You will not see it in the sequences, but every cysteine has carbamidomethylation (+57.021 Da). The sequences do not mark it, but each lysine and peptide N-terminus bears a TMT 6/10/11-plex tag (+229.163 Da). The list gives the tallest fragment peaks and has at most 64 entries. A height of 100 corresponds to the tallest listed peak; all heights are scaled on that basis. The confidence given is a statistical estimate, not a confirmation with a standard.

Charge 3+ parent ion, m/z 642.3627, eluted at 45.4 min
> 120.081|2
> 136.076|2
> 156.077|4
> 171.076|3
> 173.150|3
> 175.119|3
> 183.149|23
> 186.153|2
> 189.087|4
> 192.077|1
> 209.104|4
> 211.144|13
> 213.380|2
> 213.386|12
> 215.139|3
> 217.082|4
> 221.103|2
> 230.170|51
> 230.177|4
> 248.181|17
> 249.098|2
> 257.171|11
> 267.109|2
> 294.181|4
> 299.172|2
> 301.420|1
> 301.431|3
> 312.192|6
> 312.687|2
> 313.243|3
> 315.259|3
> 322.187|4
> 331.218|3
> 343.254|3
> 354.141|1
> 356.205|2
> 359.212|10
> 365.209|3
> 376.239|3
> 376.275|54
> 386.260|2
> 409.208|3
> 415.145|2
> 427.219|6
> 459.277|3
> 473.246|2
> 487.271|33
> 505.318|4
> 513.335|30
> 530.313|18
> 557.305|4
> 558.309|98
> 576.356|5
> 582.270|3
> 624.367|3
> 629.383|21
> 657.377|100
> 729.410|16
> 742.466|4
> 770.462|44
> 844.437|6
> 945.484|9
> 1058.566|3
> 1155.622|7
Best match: EQAVIPLTDSEHK (0.99)
Modifications: only the fixed ones
Monoisotopic mass: 1924.0671 Da
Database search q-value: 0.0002
Order not fixed by the main ion series: S10-E11
Fragment ions:
int(IP-CO): 183.149
int(TD-CO): 189.087
int(IP): 211.144
int(LT): 215.139
int(TD): 217.082
whole tag: 230.170
int(EH-H2O): 249.098
y2++: 257.171
int(EH): 267.109
int(PLT-H2O): 294.181
int(QAV): 299.172
int(PLT): 312.192
y3-H2O++: 312.687
a1: 331.218
int(SEH): 354.141
y4-H2O++: 356.205
b1: 359.212
y4++: 365.209
y1: 376.275
int(PLTD): 427.219
a2: 459.277
y6++: 473.246
b2: 487.271
y2: 513.335
a3: 530.313
b3: 558.309
y3-H2O: 624.367
a4: 629.383
b4: 657.377
y4: 729.410
a5: 742.466
b5: 770.462
y5: 844.437
y6: 945.484
y7: 1058.566
y8: 1155.622

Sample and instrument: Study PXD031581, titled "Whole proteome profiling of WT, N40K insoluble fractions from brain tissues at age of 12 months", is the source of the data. The sample analysed here came from Mus musculus. The sample: run type: fraction series; material: hippocampus; time: 12 months of age; extract: RIPA-insoluble fraction (8 M urea, 2% SDS); tmt mix: wild type and N40K transgenic; fraction: 33. Digestion was done with trypsin. The fragmentation method was HCD, and the measurements were made on Q Exactive HF.